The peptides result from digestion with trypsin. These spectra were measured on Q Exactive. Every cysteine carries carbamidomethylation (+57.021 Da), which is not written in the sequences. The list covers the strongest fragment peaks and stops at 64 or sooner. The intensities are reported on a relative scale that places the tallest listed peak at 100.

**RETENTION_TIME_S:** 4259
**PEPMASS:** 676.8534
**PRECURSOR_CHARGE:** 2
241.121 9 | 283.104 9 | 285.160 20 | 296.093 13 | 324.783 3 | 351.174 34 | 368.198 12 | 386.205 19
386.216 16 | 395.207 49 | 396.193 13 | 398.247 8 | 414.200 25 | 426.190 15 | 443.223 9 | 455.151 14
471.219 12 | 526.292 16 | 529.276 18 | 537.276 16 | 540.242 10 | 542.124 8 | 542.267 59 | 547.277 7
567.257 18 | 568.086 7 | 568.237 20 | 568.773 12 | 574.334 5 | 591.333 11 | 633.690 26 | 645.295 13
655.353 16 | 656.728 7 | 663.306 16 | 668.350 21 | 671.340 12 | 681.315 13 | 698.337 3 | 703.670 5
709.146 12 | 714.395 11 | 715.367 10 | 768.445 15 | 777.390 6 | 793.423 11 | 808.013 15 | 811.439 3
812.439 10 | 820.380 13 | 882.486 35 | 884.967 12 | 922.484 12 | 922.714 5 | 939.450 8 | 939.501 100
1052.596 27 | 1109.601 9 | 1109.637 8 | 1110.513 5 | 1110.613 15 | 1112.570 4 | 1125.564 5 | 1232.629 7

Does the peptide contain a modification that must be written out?
Yes. What should be reported: deamidation on N1.

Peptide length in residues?
Residue count: 13.

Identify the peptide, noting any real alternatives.
N(deam)GAGLGNLIFGYR
Match confidence: 98%

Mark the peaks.
939.501: y8
542.267: y4
395.207: y3
882.486: y7
1052.596: y9
414.200: b5
668.350: p-NH3²⁺
568.237: b7-NH3
386.205: a5
567.257: b7-H2O
655.353: y5
768.445: y6
396.193: b5-H2O
681.315: b8-NH3
922.484: y8-NH3
471.219: b6
793.423: b9-H2O
283.104: b4-H2O
443.223: a6
1109.601: y10
698.337: b8
811.439: b9

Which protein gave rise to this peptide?
J domain-containing protein (CHLRE_06g308150v5, A0A2K3DRH3), residues 194 to 206.

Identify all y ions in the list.
y3, y4, y5, y6, y7, y8, y9 and y10.